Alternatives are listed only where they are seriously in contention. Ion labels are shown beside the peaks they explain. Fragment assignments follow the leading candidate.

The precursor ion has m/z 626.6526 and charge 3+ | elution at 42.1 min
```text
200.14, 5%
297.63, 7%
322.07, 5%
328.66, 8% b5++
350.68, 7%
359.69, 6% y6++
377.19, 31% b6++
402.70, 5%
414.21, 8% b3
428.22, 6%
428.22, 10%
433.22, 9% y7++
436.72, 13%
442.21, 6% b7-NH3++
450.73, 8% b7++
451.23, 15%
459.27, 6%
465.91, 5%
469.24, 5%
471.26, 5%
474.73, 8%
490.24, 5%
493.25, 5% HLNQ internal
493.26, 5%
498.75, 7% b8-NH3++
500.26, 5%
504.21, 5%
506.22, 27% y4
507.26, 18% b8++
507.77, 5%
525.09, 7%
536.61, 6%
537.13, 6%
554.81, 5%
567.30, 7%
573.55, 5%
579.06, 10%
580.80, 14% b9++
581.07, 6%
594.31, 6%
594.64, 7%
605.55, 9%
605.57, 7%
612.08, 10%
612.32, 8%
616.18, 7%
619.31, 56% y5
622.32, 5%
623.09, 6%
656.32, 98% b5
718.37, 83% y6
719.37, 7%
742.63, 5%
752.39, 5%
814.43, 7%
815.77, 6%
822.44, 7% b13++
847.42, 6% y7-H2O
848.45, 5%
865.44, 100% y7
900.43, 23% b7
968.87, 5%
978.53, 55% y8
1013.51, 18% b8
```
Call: YHLNQPFLFVLRDTD (0.45) or YHLNQPFIFVLRDTD (0.45)
Mass alone cannot separate the I and L versions.
Precursor neutral mass: 1876.936 Da

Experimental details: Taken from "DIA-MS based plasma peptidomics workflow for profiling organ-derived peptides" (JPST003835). Organism: Mus musculus. Recorded for this sample: material: kidney; extract: endogenous peptide extract. Sample preparation did not include digestion with a protease. The instrument was timsTOF HT.